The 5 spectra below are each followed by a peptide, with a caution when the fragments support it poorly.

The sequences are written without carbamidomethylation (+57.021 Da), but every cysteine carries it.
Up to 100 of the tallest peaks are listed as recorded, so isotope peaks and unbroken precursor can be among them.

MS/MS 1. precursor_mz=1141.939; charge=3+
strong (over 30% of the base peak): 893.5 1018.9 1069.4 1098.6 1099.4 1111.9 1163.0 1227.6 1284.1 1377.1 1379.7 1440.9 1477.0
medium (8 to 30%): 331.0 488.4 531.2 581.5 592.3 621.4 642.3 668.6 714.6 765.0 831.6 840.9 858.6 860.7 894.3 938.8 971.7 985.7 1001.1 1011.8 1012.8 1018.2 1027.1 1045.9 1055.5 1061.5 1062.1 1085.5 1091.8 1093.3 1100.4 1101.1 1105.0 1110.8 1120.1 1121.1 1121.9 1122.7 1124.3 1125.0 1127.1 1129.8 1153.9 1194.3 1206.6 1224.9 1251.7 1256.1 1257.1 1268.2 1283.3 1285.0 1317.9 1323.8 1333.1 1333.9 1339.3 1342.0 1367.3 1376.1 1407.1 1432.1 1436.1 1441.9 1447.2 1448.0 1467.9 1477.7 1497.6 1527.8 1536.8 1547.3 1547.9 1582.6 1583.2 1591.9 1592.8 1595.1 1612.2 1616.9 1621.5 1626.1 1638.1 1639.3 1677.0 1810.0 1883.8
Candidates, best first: not identified

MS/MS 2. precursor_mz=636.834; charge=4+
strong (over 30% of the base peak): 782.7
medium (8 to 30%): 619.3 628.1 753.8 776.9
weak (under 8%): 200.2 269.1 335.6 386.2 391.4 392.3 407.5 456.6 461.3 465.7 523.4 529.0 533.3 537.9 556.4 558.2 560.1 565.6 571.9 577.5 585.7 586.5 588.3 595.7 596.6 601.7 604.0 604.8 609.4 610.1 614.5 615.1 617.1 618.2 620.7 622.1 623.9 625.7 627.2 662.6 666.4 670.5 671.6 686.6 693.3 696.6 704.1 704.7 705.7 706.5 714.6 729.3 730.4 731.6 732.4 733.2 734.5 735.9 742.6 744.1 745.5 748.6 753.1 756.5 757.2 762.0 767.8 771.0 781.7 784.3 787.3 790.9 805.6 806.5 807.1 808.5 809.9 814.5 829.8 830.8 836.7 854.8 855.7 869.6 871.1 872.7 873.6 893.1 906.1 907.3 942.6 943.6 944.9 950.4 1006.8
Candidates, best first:
1. AKSFVLNLGKDSNNLCLHFNPR	almost certain, 99%
Cleavages seen: 6 of 21
Protein match: Galectin-1 (Lgals1, P16045)
Ions assigned:
m/z 670.5: y5
m/z 686.6: y11^2+
m/z 744.1: y12^2+
m/z 836.7: y14^2+
m/z 753.8: y19^3+
m/z 782.7: y20^3+
m/z 269.1: b3-H2O
m/z 776.9: y20-NH3^3+ or y20-H2O^3+

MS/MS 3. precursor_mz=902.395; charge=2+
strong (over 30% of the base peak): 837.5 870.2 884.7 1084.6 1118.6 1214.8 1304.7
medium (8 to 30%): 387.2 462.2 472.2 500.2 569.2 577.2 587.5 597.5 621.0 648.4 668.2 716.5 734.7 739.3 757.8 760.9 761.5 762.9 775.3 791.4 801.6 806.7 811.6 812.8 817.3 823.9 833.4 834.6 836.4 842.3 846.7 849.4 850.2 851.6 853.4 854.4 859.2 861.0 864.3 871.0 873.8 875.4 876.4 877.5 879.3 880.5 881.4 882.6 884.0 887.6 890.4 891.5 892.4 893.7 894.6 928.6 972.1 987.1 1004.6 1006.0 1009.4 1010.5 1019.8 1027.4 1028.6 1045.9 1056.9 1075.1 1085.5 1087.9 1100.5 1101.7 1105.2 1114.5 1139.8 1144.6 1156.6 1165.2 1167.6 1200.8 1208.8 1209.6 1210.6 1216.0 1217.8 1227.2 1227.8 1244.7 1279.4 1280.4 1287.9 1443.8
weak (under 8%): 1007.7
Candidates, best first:
1. (-nh3)-CQDLSVNQDLADTDAR	almost certain, 99%
Cleavages seen: 11 of 15
Protein match: Annexin A1 (Anxa1, P10107)
Ions assigned:
m/z 462.2: y4
m/z 577.2: y5
m/z 648.4: y6
m/z 761.5: y7
m/z 876.4: y8
m/z 1004.6: y9
m/z 1118.6: y10
m/z 1217.8: y11
m/z 1304.7: y12
m/z 387.2: b3
m/z 500.2: b4
m/z 928.6: b8
m/z 1156.6: b10
m/z 1443.8: b13
m/z 569.2: b5-H2O
m/z 668.2: b6-H2O
m/z 472.2: a4
m/z 893.7: prec-H2O^2+
m/z 877.5: y8 M+1

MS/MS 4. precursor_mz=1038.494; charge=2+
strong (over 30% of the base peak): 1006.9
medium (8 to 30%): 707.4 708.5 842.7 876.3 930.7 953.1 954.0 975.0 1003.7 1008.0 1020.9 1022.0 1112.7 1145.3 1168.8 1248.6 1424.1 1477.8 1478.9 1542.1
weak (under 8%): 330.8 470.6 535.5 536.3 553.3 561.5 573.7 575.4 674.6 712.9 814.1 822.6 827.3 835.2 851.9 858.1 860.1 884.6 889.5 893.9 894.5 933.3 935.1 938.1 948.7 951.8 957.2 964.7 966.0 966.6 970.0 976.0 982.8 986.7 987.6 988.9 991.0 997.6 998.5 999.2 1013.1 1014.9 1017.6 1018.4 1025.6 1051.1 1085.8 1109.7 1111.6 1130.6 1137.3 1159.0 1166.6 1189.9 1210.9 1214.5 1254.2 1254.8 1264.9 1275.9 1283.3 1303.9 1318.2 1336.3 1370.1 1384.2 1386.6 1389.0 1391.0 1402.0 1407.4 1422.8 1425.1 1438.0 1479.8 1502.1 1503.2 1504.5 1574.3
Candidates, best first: no reliable match

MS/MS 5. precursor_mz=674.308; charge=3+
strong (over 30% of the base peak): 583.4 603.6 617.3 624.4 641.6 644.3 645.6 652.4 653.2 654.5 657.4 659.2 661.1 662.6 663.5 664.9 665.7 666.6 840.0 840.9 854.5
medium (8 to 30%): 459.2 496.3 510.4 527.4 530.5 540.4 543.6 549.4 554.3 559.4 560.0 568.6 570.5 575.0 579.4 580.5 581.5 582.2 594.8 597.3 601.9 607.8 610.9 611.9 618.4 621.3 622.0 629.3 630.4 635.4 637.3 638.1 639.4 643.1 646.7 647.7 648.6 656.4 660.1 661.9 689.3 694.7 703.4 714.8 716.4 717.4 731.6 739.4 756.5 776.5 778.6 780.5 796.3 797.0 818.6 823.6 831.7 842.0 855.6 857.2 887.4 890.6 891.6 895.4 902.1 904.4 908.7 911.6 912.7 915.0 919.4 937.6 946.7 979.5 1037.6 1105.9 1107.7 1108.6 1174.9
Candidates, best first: unknown

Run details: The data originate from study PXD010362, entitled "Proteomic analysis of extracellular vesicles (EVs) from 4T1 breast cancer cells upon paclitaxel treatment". The biological source of the sample is Mus musculus. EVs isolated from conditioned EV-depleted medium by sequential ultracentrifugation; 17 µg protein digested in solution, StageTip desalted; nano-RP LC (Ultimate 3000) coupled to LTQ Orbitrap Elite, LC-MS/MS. Measurements were performed with LTQ Orbitrap Elite as the instrument. Fragments were measured at unit resolution, so match them within 0.5 m/z.